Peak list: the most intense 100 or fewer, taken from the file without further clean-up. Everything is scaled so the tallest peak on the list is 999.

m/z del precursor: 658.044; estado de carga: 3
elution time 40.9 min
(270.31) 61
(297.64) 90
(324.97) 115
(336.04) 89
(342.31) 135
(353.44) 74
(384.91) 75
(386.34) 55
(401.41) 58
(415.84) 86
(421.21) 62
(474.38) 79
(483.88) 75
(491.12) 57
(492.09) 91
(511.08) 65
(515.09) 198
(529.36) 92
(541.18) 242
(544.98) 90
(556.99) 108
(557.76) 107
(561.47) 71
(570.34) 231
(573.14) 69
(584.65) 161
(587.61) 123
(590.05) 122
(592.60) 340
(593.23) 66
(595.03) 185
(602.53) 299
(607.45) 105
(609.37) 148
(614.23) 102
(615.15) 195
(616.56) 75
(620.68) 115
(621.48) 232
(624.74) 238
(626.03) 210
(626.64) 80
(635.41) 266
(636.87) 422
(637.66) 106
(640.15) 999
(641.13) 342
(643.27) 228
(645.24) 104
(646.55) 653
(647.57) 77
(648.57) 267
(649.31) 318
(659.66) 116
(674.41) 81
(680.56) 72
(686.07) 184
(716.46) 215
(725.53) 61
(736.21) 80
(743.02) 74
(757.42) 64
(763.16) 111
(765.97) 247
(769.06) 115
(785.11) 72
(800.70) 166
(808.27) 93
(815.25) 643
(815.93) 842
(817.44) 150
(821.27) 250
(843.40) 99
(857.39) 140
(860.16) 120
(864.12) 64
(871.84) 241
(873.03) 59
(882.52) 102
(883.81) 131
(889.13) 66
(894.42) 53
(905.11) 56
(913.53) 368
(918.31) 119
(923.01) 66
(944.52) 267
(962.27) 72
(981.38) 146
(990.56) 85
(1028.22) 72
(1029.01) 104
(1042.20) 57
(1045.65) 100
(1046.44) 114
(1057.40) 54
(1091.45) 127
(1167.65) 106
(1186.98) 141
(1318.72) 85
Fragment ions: y5 = 541.18; y7²⁺ +LN = 384.91; y8 +N = 882.52; y9 +Y = 1045.65; y10²⁺ +K = 587.61; y13²⁺ +DLE = 765.97; y13³⁺ = 511.08; y14²⁺ +V = 815.93; b13²⁺ = 716.46; b15²⁺ +PA = 800.70; b17²⁺ +LI = 913.53
Top hit: GATIVDLEKYNLNPALIK
Confidence in the match: 0.99
PTMs: none; Calculated monoisotopic mass: 1971.1041 Da; Share of listed intensity explained: 16%; From protein: Arginine--tRNA ligase (argS, A0A2T5IM40); Protein positions: 282-299; Protein's organism: Trichococcus patagoniensis; Residues the ladder does not order: G1-I4, D6-E8, L12-N13, P14-A15

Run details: Origin (species): Trichococcus patagoniensis. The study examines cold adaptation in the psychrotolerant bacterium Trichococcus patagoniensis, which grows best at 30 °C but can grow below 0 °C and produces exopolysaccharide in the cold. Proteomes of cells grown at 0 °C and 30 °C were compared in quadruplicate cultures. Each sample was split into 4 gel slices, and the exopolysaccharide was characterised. Conditions of this sample: strain: DSM 18806T; material: cells; treatment: growth at 30 °C; extract: French press lysate, in-gel tryptic digest; fraction: gel slice a. The proteins had been digested by trypsin. The instrument was LTQ Orbitrap, and the fragmentation method was CID. Fragments were measured at unit resolution, so match them within 0.5 m/z.